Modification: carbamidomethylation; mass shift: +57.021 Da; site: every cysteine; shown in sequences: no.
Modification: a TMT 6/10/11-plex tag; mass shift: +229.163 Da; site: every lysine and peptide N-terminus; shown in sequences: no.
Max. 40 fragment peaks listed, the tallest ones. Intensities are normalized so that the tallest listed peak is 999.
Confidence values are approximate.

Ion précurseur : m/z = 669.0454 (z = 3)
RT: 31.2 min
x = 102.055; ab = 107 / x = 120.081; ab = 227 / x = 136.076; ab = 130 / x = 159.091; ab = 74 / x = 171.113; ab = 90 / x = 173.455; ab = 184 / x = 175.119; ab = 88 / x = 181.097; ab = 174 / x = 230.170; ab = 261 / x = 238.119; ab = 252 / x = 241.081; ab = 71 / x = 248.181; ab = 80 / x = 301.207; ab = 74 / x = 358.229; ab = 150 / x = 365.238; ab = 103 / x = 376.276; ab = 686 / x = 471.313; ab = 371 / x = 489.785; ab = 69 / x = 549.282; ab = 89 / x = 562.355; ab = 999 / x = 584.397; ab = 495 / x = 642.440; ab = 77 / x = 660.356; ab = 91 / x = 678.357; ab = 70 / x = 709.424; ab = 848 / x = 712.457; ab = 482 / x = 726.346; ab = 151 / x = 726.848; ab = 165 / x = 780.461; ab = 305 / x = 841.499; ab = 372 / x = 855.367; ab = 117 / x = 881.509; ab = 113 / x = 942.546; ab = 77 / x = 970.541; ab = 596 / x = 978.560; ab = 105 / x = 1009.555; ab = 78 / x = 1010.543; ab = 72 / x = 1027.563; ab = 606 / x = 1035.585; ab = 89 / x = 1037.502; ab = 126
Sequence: QILQEEGPTAFWK
Match confidence: high
Other candidates: none found
Modifications: only the fixed ones | Elemental formula: C88[13C]8H147N19[15N]2O25 | Calculated mass: 2004.1086 Da | Intensity explained: 77% | Protein match: Mitochondrial thiamine pyrophosphate carrier (SLC25A19, Q9HC21) | Protein positions: 68-80
Fragment annotation: 102.06 [immonium E]; 120.08 [immonium F]; 159.09 [immonium W]; 230.17 [tag ion]; 358.23 [b1]; 376.28 [y1]; 471.31 [b2]; 489.79 [y6^2]; 562.36 [y2]; 584.40 [b3]; 709.42 [y3]; 712.46 [b4]; 780.46 [y4]; 841.50 [b5]; 881.51 [y5]; 942.55 [a6]; 970.54 [b6]; 978.56 [y6]; 1009.56 [b7-H2O]; 1010.54 [b7-NH3]; 1027.56 [b7]; 1035.59 [y7]

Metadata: The analysed material came from Homo sapiens. Sample details: material: sperm from semen; clinical group: normal. The enzyme used for digestion was trypsin. Acquisition details: instrument Orbitrap Fusion, fragmentation HCD.